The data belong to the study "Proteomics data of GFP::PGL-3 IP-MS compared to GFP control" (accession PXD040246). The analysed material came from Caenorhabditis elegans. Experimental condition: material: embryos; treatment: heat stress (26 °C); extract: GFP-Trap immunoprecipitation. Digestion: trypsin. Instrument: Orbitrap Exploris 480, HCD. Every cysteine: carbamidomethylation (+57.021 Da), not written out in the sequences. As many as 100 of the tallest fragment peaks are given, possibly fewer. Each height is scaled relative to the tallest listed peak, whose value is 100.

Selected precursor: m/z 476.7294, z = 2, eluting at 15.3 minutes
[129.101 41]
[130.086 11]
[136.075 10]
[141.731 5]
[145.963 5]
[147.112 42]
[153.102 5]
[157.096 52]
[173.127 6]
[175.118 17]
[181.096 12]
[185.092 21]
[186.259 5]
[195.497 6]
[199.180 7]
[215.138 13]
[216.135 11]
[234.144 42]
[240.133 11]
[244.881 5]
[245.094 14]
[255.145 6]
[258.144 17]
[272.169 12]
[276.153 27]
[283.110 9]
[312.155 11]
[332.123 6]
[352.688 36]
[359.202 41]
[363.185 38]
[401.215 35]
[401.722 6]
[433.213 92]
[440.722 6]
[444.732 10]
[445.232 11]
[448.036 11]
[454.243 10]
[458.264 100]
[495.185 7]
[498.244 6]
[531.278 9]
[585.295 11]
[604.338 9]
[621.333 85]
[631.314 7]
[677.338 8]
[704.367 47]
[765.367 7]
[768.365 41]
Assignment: SPM(ox)YVSPR
Conf.: 99%
Competing matches: none
Formula: C41H65N11O13S
Theoretical neutral mass: 951.4484 Da
Matched intensity: 57%
Backbone bonds with an ion: 7 of 7
Organism: Caenorhabditis elegans
Measured neutral mass: 951.444 Da
Stretches of unproven order: none
Peak annotations:
136.075 immonium Y
157.096 a2
175.118 y1
185.092 b2
245.094 internal-PM(ox)
255.145 y2-17
272.169 y2
332.123 b3
359.202 y3
401.215 y7-64^2
433.213 y7^2
444.732 parent-64^2
445.232 parent-64^2 M+1
458.264 y4
495.185 b4
621.333 y5
704.367 y6-64
768.365 y6